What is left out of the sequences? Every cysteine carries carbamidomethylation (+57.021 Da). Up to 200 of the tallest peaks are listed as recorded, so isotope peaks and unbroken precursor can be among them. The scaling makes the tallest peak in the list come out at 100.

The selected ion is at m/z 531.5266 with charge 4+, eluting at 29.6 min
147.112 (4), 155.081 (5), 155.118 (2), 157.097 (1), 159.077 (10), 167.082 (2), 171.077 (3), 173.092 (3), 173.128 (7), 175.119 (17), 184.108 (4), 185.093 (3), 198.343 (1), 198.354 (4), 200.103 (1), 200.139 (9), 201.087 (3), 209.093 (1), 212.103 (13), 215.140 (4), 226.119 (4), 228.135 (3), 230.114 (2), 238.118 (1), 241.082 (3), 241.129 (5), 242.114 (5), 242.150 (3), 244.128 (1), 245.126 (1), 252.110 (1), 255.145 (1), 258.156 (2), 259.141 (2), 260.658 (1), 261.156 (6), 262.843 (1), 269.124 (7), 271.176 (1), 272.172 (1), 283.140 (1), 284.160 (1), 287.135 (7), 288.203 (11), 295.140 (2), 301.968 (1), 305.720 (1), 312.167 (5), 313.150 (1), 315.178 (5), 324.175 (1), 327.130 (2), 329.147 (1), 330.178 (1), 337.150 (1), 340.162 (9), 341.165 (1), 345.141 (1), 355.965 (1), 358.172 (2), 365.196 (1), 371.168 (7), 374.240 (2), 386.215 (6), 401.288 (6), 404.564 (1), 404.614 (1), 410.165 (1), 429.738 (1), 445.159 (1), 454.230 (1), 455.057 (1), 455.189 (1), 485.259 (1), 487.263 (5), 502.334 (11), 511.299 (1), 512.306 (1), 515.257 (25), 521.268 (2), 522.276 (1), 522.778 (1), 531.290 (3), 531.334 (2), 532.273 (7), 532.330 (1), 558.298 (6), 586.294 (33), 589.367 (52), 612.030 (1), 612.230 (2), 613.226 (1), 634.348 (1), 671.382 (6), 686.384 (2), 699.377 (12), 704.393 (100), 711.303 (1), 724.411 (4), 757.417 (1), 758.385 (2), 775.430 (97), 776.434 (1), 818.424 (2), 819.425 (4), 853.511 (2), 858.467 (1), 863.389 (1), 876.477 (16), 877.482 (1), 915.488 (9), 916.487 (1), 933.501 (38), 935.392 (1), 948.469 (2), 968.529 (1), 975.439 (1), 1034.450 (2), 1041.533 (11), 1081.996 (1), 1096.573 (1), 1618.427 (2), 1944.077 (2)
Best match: RTQEALQAEEDKVNHLNK (very high)
Calculated monoisotopic mass: 2122.0767 Da
Error: +0.3 ppm
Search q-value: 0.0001
Measured neutral mass: 2122.077 Da
Assigned peaks: 147.112: y1+; 241.129: b2-NH3+; 244.128: y2-NH3+; 258.156: b2+; 261.156: y2+; 374.240: y3+; 386.215: b3+; 487.263: a4+; 511.299: y4+; 512.306: y4+ M+1; 515.257: b4+; 558.298: a5+; 586.294: b5+; 671.382: a6+; 699.377: b6+; 724.411: y6+; 1096.573: y9+

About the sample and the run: Origin (species): Schistosoma mansoni. Recorded for this sample: material: esophageal fragment; time: adult, 45 days after mouse infection. Cleavage enzyme: trypsin.